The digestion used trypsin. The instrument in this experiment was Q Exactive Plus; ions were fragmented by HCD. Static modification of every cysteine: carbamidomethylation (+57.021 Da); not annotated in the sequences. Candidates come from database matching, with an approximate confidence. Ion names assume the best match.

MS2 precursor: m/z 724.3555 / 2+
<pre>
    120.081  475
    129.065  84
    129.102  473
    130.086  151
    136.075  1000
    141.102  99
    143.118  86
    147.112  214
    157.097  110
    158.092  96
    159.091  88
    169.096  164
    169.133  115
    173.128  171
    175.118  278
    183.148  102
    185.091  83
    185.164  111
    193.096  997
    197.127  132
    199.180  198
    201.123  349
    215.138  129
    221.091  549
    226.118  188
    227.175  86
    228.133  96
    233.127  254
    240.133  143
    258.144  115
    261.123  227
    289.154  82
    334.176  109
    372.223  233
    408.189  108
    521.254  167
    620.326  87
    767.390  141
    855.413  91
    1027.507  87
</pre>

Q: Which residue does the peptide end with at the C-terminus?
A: K, that is, lysine.

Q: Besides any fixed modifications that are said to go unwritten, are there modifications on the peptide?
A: No.

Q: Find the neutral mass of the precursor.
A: The expression (m/z − 1.00728) × 2 evaluates to 1446.696 Da.

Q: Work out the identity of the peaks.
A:
ion	m/z
imm(F)	120.081
y1-H2O	129.102
y1-NH3	130.086
imm(Y)	136.075
y1	147.112
internal SP-CO	157.097
internal LS-CO	173.128
internal SP	185.091
a2	193.096
internal LS	201.123
b2	221.091
internal PY-CO	233.127
y2-H2O	258.144
internal PY	261.123
b3	334.176
internal PYF	408.189
y5	521.254
y6	620.326
y7	767.390
y9	1027.507

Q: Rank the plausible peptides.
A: GYLSPYFVSSAEK
Conf.: secure
Also possible: none close

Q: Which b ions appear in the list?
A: b2 and b3.